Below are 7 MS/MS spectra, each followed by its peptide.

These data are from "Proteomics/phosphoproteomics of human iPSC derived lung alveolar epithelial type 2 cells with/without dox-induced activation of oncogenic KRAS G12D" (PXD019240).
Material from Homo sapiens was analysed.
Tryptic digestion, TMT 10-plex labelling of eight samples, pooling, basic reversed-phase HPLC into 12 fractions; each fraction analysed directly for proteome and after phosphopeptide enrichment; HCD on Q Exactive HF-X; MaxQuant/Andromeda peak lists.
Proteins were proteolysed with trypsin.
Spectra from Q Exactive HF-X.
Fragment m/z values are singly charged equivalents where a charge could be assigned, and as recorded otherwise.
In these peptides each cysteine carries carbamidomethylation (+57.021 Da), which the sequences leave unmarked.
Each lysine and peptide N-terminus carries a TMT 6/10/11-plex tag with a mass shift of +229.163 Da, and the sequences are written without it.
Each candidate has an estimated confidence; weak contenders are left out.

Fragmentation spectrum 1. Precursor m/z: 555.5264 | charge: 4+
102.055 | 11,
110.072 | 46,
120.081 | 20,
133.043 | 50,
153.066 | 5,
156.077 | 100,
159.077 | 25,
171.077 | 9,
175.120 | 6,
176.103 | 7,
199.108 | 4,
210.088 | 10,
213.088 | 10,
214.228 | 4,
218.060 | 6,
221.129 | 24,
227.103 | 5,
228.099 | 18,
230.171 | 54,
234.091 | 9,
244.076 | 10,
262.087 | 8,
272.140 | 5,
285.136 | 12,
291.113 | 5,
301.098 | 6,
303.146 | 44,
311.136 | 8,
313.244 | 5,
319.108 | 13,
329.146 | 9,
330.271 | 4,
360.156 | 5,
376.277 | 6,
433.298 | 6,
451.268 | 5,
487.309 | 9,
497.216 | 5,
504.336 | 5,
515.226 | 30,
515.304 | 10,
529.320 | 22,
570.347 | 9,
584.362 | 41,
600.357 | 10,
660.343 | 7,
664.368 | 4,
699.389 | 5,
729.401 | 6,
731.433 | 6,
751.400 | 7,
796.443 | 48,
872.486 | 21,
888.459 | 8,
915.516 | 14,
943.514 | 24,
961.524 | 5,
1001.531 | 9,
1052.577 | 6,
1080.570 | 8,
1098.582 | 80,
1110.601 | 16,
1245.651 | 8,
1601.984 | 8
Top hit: ALDAEEEACLHSCAGK
ID confidence: 90%
Modified residues: only the fixed ones
Formula: C86[13C]8H153N23[15N]2O32S2
Cleavages seen: 9 of 15
Source protein: Mitochondrial import inner membrane translocase subunit Tim10 B (TIMM10B, Q9Y5J6)
Protein's organism: Homo sapiens
Order not shown by the fragments: A1-D3, E6-L10
Identified fragments:
102.055 | 11 imm E,
110.072 | 46 imm H,
120.081 | 20 none,
133.043 | 50 imm C(cam),
153.066 | 5 none,
156.077 | 100 none,
159.077 | 25 none,
171.077 | 9 none,
175.120 | 6 none,
176.103 | 7 none,
199.108 | 4 none,
210.088 | 10 none,
213.088 | 10 none,
214.228 | 4 none,
218.060 | 6 none,
221.129 | 24 none,
227.103 | 5 none,
228.099 | 18 none,
230.171 | 54 tag ion,
234.091 | 9 none,
244.076 | 10 none,
262.087 | 8 none,
272.140 | 5 none,
285.136 | 12 none,
291.113 | 5 none,
301.098 | 6 none,
303.146 | 44 none,
311.136 | 8 none,
313.244 | 5 none,
319.108 | 13 none,
329.146 | 9 none,
330.271 | 4 none,
360.156 | 5 none,
376.277 | 6 y1,
433.298 | 6 y2,
451.268 | 5 none,
487.309 | 9 y3-NH3,
497.216 | 5 none,
504.336 | 5 y3,
515.226 | 30 none,
515.304 | 10 none,
529.320 | 22 b3,
570.347 | 9 none,
584.362 | 41 none,
600.357 | 10 b4,
660.343 | 7 none,
664.368 | 4 y4,
699.389 | 5 none,
729.401 | 6 b5,
731.433 | 6 none,
751.400 | 7 y5,
796.443 | 48 none,
872.486 | 21 none,
888.459 | 8 y6,
915.516 | 14 none,
943.514 | 24 none,
961.524 | 5 none,
1001.531 | 9 none,
1052.577 | 6 none,
1080.570 | 8 none,
1098.582 | 80 none,
1110.601 | 16 none,
1245.651 | 8 none,
1601.984 | 8 none

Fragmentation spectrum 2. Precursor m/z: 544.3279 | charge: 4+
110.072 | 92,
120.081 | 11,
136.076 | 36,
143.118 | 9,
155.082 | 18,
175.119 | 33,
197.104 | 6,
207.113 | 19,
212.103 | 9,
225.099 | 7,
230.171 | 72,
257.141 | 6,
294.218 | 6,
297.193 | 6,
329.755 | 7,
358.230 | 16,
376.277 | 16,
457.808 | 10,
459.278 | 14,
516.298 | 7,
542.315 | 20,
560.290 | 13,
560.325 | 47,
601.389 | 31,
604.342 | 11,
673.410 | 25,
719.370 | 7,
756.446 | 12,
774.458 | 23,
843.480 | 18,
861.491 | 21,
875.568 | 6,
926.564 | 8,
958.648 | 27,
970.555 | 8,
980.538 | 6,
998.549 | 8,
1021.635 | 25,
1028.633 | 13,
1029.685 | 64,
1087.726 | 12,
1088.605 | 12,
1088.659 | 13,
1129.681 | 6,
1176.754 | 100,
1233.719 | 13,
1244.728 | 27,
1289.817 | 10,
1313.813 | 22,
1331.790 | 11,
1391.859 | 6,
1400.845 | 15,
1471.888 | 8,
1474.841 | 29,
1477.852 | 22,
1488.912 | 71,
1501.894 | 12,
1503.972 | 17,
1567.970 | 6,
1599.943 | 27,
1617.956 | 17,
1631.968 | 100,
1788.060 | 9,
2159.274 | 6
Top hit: QTTITSHFAKGPAK
ID confidence: 99%
Modified residues: only the fixed ones
Formula: C90[13C]12H167N22[15N]3O26
Cleavages seen: 11 of 13
Source protein: DNA (cytosine-5)-methyltransferase 1 (DNMT1, P26358)
Protein's organism: Homo sapiens
Order not shown by the fragments: G11-A13
Identified fragments:
110.072 | 92 imm H,
120.081 | 11 imm F,
136.076 | 36 none,
143.118 | 9 none,
155.082 | 18 int GP,
175.119 | 33 none,
197.104 | 6 int SH-CO,
207.113 | 19 none,
212.103 | 9 none,
225.099 | 7 int SH,
230.171 | 72 tag ion,
257.141 | 6 none,
294.218 | 6 none,
297.193 | 6 none,
329.755 | 7 none,
358.230 | 16 b1,
376.277 | 16 y1,
457.808 | 10 none,
459.278 | 14 b2,
516.298 | 7 none,
542.315 | 20 b3-H2O,
560.290 | 13 none,
560.325 | 47 b3,
601.389 | 31 y4,
604.342 | 11 none,
673.410 | 25 b4,
719.370 | 7 none,
756.446 | 12 b5-H2O,
774.458 | 23 b5,
843.480 | 18 b6-H2O,
861.491 | 21 b6,
875.568 | 6 none,
926.564 | 8 none,
958.648 | 27 y5,
970.555 | 8 a7,
980.538 | 6 b7-H2O,
998.549 | 8 b7,
1021.635 | 25 none,
1028.633 | 13 none,
1029.685 | 64 y6,
1087.726 | 12 none,
1088.605 | 12 none,
1088.659 | 13 none,
1129.681 | 6 none,
1176.754 | 100 y7,
1233.719 | 13 none,
1244.728 | 27 none,
1289.817 | 10 none,
1313.813 | 22 y8,
1331.790 | 11 none,
1391.859 | 6 none,
1400.845 | 15 y9,
1471.888 | 8 none,
1474.841 | 29 none,
1477.852 | 22 none,
1488.912 | 71 none,
1501.894 | 12 y10,
1503.972 | 17 none,
1567.970 | 6 none,
1599.943 | 27 none,
1617.956 | 17 none,
1631.968 | 100 none,
1788.060 | 9 none,
2159.274 | 6 none

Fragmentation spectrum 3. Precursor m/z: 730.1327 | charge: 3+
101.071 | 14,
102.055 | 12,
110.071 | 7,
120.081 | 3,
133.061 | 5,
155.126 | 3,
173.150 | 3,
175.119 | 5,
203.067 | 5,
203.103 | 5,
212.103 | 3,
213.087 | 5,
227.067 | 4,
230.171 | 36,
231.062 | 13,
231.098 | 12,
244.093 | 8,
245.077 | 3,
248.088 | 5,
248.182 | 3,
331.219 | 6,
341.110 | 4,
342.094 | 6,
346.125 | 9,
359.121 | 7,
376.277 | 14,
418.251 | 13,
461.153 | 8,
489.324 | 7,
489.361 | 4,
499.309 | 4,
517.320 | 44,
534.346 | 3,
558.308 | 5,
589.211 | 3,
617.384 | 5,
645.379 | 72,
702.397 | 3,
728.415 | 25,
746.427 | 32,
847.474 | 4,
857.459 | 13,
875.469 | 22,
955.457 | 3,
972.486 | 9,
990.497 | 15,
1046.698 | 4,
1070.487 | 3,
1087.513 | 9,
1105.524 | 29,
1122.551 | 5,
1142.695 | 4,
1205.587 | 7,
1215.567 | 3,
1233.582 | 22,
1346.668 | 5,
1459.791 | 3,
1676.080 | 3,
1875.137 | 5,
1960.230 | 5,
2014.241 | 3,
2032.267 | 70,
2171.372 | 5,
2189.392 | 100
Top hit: ANVAKAEAEKIK
ID confidence: 90%
Modified residues: only the fixed ones
Formula: C87[13C]16H178N20[15N]4O26
Cleavages seen: 3 of 11
Source protein: Large ribosomal subunit protein bL12m (MRPL12, P52815)
Protein's organism: Homo sapiens
Order not shown by the fragments: A1-E7, A8-K10
Identified fragments:
101.071 | 14 none,
102.055 | 12 imm E,
110.071 | 7 none,
120.081 | 3 none,
133.061 | 5 none,
155.126 | 3 none,
173.150 | 3 none,
175.119 | 5 none,
203.067 | 5 none,
203.103 | 5 none,
212.103 | 3 none,
213.087 | 5 none,
227.067 | 4 none,
230.171 | 36 tag ion,
231.062 | 13 none,
231.098 | 12 none,
244.093 | 8 none,
245.077 | 3 none,
248.088 | 5 none,
248.182 | 3 none,
331.219 | 6 none,
341.110 | 4 none,
342.094 | 6 none,
346.125 | 9 none,
359.121 | 7 none,
376.277 | 14 y1,
418.251 | 13 none,
461.153 | 8 none,
489.324 | 7 none,
489.361 | 4 y2,
499.309 | 4 none,
517.320 | 44 none,
534.346 | 3 none,
558.308 | 5 none,
589.211 | 3 none,
617.384 | 5 none,
645.379 | 72 none,
702.397 | 3 none,
728.415 | 25 none,
746.427 | 32 none,
847.474 | 4 none,
857.459 | 13 none,
875.469 | 22 none,
955.457 | 3 none,
972.486 | 9 none,
990.497 | 15 none,
1046.698 | 4 y5,
1070.487 | 3 none,
1087.513 | 9 none,
1105.524 | 29 none,
1122.551 | 5 none,
1142.695 | 4 b7,
1205.587 | 7 none,
1215.567 | 3 none,
1233.582 | 22 none,
1346.668 | 5 none,
1459.791 | 3 none,
1676.080 | 3 none,
1875.137 | 5 none,
1960.230 | 5 none,
2014.241 | 3 none,
2032.267 | 70 none,
2171.372 | 5 none,
2189.392 | 100 none

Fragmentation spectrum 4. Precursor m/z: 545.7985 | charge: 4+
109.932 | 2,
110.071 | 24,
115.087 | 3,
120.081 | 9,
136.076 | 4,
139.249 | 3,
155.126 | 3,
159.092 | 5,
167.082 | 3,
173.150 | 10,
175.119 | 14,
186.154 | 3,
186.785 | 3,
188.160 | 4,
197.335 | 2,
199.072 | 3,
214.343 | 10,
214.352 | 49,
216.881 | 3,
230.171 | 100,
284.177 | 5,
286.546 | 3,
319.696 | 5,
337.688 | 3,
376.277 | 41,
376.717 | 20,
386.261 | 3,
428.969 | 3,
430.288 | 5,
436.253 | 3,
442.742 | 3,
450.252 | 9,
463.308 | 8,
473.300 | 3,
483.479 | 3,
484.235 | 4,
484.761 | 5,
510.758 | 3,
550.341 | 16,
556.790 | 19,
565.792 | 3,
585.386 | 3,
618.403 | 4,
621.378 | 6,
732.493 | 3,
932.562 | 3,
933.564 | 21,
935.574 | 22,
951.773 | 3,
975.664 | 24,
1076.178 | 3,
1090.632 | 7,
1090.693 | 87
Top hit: SIHANFSSGVGTTAASSK
ID confidence: 99%
Modified residues: only the fixed ones
Formula: C88[13C]8H156N24[15N]2O31
Cleavages seen: 10 of 17
Source protein: Ankyrin repeat and KH domain-containing protein 1 (ANKHD1, Q8IWZ3)
Protein's organism: Homo sapiens
Order not shown by the fragments: S1-I2, S7-G9, V10-A14
Identified fragments:
109.932 | 2 none,
110.071 | 24 imm H,
115.087 | 3 none,
120.081 | 9 imm F,
136.076 | 4 none,
139.249 | 3 none,
155.126 | 3 none,
159.092 | 5 none,
167.082 | 3 none,
173.150 | 10 none,
175.119 | 14 none,
186.154 | 3 none,
186.785 | 3 none,
188.160 | 4 none,
197.335 | 2 none,
199.072 | 3 none,
214.343 | 10 none,
214.352 | 49 none,
216.881 | 3 none,
230.171 | 100 tag ion,
284.177 | 5 b3^2,
286.546 | 3 none,
319.696 | 5 b4^2,
337.688 | 3 none,
376.277 | 41 y1,
376.717 | 20 b5^2,
386.261 | 3 none,
428.969 | 3 none,
430.288 | 5 b2,
436.253 | 3 none,
442.742 | 3 none,
450.252 | 9 b6^2,
463.308 | 8 y2,
473.300 | 3 none,
483.479 | 3 none,
484.235 | 4 none,
484.761 | 5 b7-H2O^2,
510.758 | 3 none,
550.341 | 16 y3,
556.790 | 19 b9-H2O^2,
565.792 | 3 b9^2,
585.386 | 3 none,
618.403 | 4 none,
621.378 | 6 y4,
732.493 | 3 none,
932.562 | 3 none,
933.564 | 21 none,
935.574 | 22 none,
951.773 | 3 none,
975.664 | 24 none,
1076.178 | 3 none,
1090.632 | 7 none,
1090.693 | 87 none

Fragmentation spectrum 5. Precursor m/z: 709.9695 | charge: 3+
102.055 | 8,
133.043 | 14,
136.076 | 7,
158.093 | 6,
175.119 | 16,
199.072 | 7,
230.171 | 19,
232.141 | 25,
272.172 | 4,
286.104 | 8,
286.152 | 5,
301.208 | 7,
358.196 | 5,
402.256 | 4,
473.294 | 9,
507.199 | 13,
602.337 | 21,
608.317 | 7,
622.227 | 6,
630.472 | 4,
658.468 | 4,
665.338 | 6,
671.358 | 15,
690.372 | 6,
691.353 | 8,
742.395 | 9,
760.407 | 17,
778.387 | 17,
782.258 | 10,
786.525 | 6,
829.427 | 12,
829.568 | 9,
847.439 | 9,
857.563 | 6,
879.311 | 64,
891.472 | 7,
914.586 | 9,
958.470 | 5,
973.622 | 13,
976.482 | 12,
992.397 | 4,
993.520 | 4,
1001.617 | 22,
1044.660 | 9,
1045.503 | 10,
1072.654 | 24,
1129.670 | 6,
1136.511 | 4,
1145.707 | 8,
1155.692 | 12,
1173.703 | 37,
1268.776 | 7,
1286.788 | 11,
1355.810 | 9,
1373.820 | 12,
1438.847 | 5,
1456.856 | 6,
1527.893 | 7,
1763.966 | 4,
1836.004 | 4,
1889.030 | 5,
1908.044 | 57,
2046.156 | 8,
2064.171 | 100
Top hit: ATAESASECLPCDCNGR picked at isotope +1
ID confidence: 90%
Modified residues: only the fixed ones
Formula: C79[13C]4H136N25[15N]O33S3
Cleavages seen: 10 of 16
Order not shown by the fragments: S5-A6, L10-N15
Identified fragments:
102.055 | 8 imm E,
133.043 | 14 imm C(cam),
136.076 | 7 none,
158.093 | 6 y1-NH3,
175.119 | 16 y1,
199.072 | 7 none,
230.171 | 19 tag ion,
232.141 | 25 y2,
272.172 | 4 none,
286.104 | 8 none,
286.152 | 5 none,
301.208 | 7 b1,
358.196 | 5 none,
402.256 | 4 b2,
473.294 | 9 b3,
507.199 | 13 none,
602.337 | 21 b4,
608.317 | 7 none,
622.227 | 6 none,
630.472 | 4 none,
658.468 | 4 none,
665.338 | 6 none,
671.358 | 15 b5-H2O,
690.372 | 6 none,
691.353 | 8 none,
742.395 | 9 b6-H2O,
760.407 | 17 b6,
778.387 | 17 none,
782.258 | 10 none,
786.525 | 6 none,
829.427 | 12 b7-H2O,
829.568 | 9 none,
847.439 | 9 b7,
857.563 | 6 none,
879.311 | 64 none,
891.472 | 7 none,
914.586 | 9 none,
958.470 | 5 b8-H2O,
973.622 | 13 none,
976.482 | 12 b8,
992.397 | 4 none,
993.520 | 4 none,
1001.617 | 22 none,
1044.660 | 9 none,
1045.503 | 10 none,
1072.654 | 24 none,
1129.670 | 6 none,
1136.511 | 4 b9,
1145.707 | 8 none,
1155.692 | 12 none,
1173.703 | 37 none,
1268.776 | 7 none,
1286.788 | 11 none,
1355.810 | 9 none,
1373.820 | 12 none,
1438.847 | 5 none,
1456.856 | 6 none,
1527.893 | 7 none,
1763.966 | 4 none,
1836.004 | 4 none,
1889.030 | 5 none,
1908.044 | 57 none,
2046.156 | 8 none,
2064.171 | 100 none

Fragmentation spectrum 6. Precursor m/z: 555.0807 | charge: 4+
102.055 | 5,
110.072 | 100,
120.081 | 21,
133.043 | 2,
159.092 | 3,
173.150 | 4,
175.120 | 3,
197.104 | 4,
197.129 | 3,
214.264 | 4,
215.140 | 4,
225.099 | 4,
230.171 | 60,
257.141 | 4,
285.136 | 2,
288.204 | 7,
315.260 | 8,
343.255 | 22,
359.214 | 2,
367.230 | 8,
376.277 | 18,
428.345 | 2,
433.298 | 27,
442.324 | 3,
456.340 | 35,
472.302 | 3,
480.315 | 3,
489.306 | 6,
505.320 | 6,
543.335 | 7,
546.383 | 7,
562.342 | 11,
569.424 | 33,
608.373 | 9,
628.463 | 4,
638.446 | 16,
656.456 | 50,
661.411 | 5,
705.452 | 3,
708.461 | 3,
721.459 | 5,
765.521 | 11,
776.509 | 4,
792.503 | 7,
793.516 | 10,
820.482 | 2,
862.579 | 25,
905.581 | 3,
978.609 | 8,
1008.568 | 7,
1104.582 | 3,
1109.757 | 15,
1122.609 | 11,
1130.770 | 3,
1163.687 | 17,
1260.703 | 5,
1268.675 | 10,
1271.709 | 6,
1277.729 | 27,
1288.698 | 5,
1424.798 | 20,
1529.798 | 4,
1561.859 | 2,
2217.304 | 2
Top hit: ILLSHFNWDKEK
ID confidence: 99%
Modified residues: only the fixed ones
Formula: C96[13C]12H168N21[15N]3O25
Cleavages seen: 11 of 11
Source protein: E3 ubiquitin-protein ligase ARIH1 (ARIH1, Q9Y4X5)
Protein's organism: Homo sapiens
Order not shown by the fragments: none
Identified fragments:
102.055 | 5 imm E,
110.072 | 100 imm H,
120.081 | 21 imm F,
133.043 | 2 none,
159.092 | 3 imm W,
173.150 | 4 none,
175.120 | 3 none,
197.104 | 4 int SH-CO,
197.129 | 3 none,
214.264 | 4 none,
215.140 | 4 none,
225.099 | 4 int SH,
230.171 | 60 tag ion,
257.141 | 4 int HF-CO,
285.136 | 2 int HF,
288.204 | 7 none,
315.260 | 8 a1,
343.255 | 22 b1,
359.214 | 2 none,
367.230 | 8 none,
376.277 | 18 y1,
428.345 | 2 a2,
433.298 | 27 none,
442.324 | 3 none,
456.340 | 35 b2,
472.302 | 3 none,
480.315 | 3 none,
489.306 | 6 y4^2,
505.320 | 6 y2,
543.335 | 7 none,
546.383 | 7 none,
562.342 | 11 none,
569.424 | 33 b3,
608.373 | 9 none,
628.463 | 4 a4,
638.446 | 16 b4-H2O,
656.456 | 50 b4,
661.411 | 5 none,
705.452 | 3 none,
708.461 | 3 none,
721.459 | 5 none,
765.521 | 11 a5,
776.509 | 4 none,
792.503 | 7 none,
793.516 | 10 b5,
820.482 | 2 none,
862.579 | 25 y3,
905.581 | 3 none,
978.609 | 8 none,
1008.568 | 7 none,
1104.582 | 3 none,
1109.757 | 15 none,
1122.609 | 11 none,
1130.770 | 3 none,
1163.687 | 17 y5,
1260.703 | 5 y6-NH3,
1268.675 | 10 none,
1271.709 | 6 none,
1277.729 | 27 y6,
1288.698 | 5 none,
1424.798 | 20 y7,
1529.798 | 4 none,
1561.859 | 2 y8,
2217.304 | 2 parent

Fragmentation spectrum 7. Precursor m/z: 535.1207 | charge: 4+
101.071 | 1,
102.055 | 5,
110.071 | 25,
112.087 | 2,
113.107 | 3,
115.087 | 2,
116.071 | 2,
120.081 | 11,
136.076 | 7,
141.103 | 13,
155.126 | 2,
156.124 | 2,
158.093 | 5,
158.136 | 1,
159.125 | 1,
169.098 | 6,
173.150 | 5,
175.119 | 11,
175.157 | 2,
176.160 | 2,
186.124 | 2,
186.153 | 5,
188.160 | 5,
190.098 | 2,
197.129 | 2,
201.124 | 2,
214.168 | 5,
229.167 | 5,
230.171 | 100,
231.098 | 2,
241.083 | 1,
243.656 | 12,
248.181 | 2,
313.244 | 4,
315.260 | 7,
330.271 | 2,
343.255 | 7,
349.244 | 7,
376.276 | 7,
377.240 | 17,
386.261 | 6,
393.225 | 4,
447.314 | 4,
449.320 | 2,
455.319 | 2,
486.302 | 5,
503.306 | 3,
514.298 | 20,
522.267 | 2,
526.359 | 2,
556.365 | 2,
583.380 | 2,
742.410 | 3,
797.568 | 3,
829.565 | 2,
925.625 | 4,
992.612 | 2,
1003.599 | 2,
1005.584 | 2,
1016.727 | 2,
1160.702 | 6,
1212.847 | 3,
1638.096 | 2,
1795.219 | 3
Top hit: LPKQPVIVKAK
ID confidence: 90%
Modified residues: only the fixed ones
Formula: C90[13C]16H185N19[15N]4O21
Cleavages seen: 6 of 10
Source protein: Large ribosomal subunit protein uL15 (RPL27A, P46776)
Protein's organism: Homo sapiens
Order not shown by the fragments: P2-K3, P5-V6, I7-K9
Identified fragments:
101.071 | 1 imm Q,
102.055 | 5 none,
110.071 | 25 none,
112.087 | 2 none,
113.107 | 3 none,
115.087 | 2 none,
116.071 | 2 none,
120.081 | 11 none,
136.076 | 7 none,
141.103 | 13 none,
155.126 | 2 none,
156.124 | 2 none,
158.093 | 5 none,
158.136 | 1 none,
159.125 | 1 none,
169.098 | 6 none,
173.150 | 5 none,
175.119 | 11 none,
175.157 | 2 none,
176.160 | 2 none,
186.124 | 2 none,
186.153 | 5 none,
188.160 | 5 none,
190.098 | 2 none,
197.129 | 2 none,
201.124 | 2 none,
214.168 | 5 none,
229.167 | 5 none,
230.171 | 100 tag ion,
231.098 | 2 none,
241.083 | 1 none,
243.656 | 12 none,
248.181 | 2 none,
313.244 | 4 none,
315.260 | 7 a1,
330.271 | 2 none,
343.255 | 7 b1,
349.244 | 7 none,
376.276 | 7 y1,
377.240 | 17 none,
386.261 | 6 none,
393.225 | 4 none,
447.314 | 4 y2,
449.320 | 2 none,
455.319 | 2 none,
486.302 | 5 none,
503.306 | 3 none,
514.298 | 20 none,
522.267 | 2 none,
526.359 | 2 none,
556.365 | 2 none,
583.380 | 2 none,
742.410 | 3 none,
797.568 | 3 b3,
829.565 | 2 none,
925.625 | 4 b4,
992.612 | 2 none,
1003.599 | 2 none,
1005.584 | 2 none,
1016.727 | 2 y5,
1160.702 | 6 none,
1212.847 | 3 y7,
1638.096 | 2 none,
1795.219 | 3 y10